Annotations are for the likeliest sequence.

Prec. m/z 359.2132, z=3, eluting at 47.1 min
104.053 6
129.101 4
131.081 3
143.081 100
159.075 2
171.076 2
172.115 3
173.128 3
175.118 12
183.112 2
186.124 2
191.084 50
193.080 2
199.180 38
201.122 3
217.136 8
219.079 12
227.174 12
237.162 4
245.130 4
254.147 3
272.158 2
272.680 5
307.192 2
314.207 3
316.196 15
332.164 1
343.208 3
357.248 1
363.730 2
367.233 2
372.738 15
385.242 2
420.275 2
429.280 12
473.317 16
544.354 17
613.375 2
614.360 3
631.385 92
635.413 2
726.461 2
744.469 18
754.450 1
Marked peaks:
- 175.118: y1+ +R
- 473.317: y4+ +IGK
- 237.162: y4++
- 544.354: y5+ +A
- 272.680: y5++
- 631.385: y6+ +S
- 316.196: y6++
- 744.469: y7+ +L
- 372.738: y7++
- 429.280: y8++ +L
- 219.079: b2+ +SM
- 332.164: b3+ +L
- 343.208: y3-NH3+
- 613.375: y6-H2O+
- 614.360: y6-NH3+
- 307.192: y6-H2O++
- 726.461: y7-H2O+
- 363.730: y7-H2O++
- 420.275: y8-H2O++
- 191.084: a2+
- 131.081: internal SA-CO
- 159.075: internal SA
- 173.128: internal LS-CO
- 183.112: internal LS-H2O
- 186.124: internal GK
- 199.180: internal LL-CO
- 201.122: internal LS
- 217.136: internal ML-CO
- 227.174: internal LL
- 245.130: internal ML
- 254.147: internal LSA-H2O
- 272.158: internal LSA
- 314.207: internal LLS
- 385.242: internal LLSA
- 104.053: imm M
Proposed peptide: SMLLSAIGKR [0.99]
Elemental formula: C46H86N14O13S; Bond coverage: 6 of 9; Protein: ATP-binding cassette sub-family F member 2 (ABCF2, Q9UG63); Taxon: Homo sapiens; Precursor neutral mass: 1074.618 Da; Residues whose order the peaks leave open: S1-M2, I7-K9

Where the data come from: Derived from Homo sapiens. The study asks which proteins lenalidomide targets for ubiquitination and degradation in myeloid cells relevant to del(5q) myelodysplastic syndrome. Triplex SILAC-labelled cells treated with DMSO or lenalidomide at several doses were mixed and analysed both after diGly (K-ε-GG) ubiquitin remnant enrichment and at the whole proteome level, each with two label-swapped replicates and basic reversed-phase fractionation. Recorded for this sample: extract: whole proteome; method: triplex SILAC (light/medium/heavy), basic reversed-phase fractionation, Q Exactive; silac mix: light lenalidomide 1 uM, medium lenalidomide 10 uM, heavy DMSO; fraction: 19. Peptides were produced with trypsin as the protease. Ions fragmented via HCD.